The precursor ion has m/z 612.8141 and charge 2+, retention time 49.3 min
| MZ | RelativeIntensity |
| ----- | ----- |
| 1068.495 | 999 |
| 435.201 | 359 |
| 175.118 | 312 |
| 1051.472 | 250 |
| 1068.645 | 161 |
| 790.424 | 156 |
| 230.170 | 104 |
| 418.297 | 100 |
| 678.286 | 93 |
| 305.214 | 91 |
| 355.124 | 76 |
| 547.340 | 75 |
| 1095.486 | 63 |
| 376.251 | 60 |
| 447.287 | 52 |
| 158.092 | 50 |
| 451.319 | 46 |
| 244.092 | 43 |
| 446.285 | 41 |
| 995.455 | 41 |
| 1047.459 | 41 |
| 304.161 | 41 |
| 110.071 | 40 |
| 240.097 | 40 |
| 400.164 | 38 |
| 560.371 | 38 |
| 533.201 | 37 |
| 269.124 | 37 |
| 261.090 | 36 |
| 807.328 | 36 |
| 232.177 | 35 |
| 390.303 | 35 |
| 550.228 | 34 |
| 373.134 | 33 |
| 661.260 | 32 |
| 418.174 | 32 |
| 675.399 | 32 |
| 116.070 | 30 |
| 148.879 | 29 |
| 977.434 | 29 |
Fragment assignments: 175.118 is y1 | 304.161 is y2 | 435.201 is y3 | 550.228 is y4 | 678.286 is y5 | 807.328 is y6 | 418.297 is b1 | 547.340 is b2 | 675.399 is b3 | 790.424 is b4 | 158.092 is y1-NH3 | 418.174 is y3-NH3 | 533.201 is y4-NH3 | 661.260 is y5-NH3 | 390.303 is a1 | 355.124 is int. EQD-H2O | 373.134 is int. EQD | 305.214 is intact tag
Candidates:
1. (tmtpro)-LEQDMER | confident, 99%
Elemental formula: C44[13C]7H86N12[15N]2O18S | Matched intensity: 42% | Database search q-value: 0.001 | Neutral mass: 1223.614 Da | Order taken from the database: none

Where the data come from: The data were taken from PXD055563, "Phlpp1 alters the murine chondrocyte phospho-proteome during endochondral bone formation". The analysed material came from Mus musculus. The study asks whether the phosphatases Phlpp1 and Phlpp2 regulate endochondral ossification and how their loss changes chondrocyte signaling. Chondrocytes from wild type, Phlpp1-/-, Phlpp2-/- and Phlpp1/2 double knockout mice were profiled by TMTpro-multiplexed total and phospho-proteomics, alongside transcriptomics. The protease used was trypsin. These spectra were measured on Orbitrap Fusion Lumos.